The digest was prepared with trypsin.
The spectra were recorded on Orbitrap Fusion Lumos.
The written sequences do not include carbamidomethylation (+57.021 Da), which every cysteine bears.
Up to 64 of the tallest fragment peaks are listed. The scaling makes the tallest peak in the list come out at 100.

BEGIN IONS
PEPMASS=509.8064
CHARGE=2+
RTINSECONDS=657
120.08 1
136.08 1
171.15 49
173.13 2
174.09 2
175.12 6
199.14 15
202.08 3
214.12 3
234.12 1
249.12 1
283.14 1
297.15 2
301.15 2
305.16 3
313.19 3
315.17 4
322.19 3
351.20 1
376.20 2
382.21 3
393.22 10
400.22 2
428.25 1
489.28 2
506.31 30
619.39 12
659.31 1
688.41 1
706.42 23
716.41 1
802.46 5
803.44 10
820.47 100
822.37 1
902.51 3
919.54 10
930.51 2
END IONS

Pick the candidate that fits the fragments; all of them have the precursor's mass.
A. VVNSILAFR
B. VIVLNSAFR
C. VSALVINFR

Best fit: A
Number of matched b and y ions: 11 for A, 4 for B and 3 for C.

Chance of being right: 0.99
Annotated peaks: imm F (120.08), a2+ (171.15), int. NS-CO (174.09), y1+ (175.12), b2+ (199.14), int. NS (202.08), int. VN (214.12), int. VNS-H2O (283.14), int. NSI-H2O (297.15), int. VNS (301.15), y2-NH3+ (305.16), b3+ (313.19), int. NSI (315.17), y2+ (322.19), y3-NH3+ (376.20), b4-H2O+ (382.21), y3+ (393.22), b4+ (400.22), int. NSIL (428.25), y4-NH3+ (489.28), y4+ (506.31), y5+ (619.39), y6-H2O+ (688.41), y6+ (706.42), y7-H2O+ (802.46), y7-NH3+ (803.44), y7+ (820.47), y8-NH3+ (902.51), y8+ (919.54)